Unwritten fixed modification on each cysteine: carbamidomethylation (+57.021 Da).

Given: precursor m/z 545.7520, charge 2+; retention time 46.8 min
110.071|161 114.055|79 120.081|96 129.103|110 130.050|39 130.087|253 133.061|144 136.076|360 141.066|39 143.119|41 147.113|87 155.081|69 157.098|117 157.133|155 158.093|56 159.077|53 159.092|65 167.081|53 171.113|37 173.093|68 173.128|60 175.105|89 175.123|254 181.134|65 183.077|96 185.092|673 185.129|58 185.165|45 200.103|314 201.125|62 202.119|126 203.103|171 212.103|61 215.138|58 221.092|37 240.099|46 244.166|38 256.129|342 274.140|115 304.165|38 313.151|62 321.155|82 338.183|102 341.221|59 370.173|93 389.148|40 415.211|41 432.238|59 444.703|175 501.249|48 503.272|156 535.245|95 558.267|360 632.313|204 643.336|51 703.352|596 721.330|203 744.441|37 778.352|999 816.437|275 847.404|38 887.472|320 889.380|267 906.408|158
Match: [Acetyl]-AAQGYGYYR (confidence 99%)
Calculated mass: 1089.4880 Da
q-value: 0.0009
From protein: Glucose-6-phosphate exchanger SLC37A4 (SLC37A4, O43826)
Location: 2-10
Taxon: Homo sapiens
Order taken from the database: Y8-R9
Fragment ions: 338.183 [y2], 501.249 [y3], 558.267 [y4], 721.330 [y5], 778.352 [y6], 906.408 [y7], 114.055 [b1], 185.092 [b2], 313.151 [b3], 370.173 [b4], 158.093 [y1-17], 321.155 [y2-17], 889.380 [y7-17], 167.081 [b2-18], 157.098 [a2], 136.076 [Y immonium]

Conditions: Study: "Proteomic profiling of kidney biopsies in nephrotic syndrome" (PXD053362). Species of origin: Homo sapiens. Conditions of this sample: material: laser-microdissected kidney biopsy tissue (FFPE); clinical group: idiopathic nephrotic syndrome. enzyme=trypsin. The instrument was Orbitrap Exploris 480, and the fragmentation method was HCD.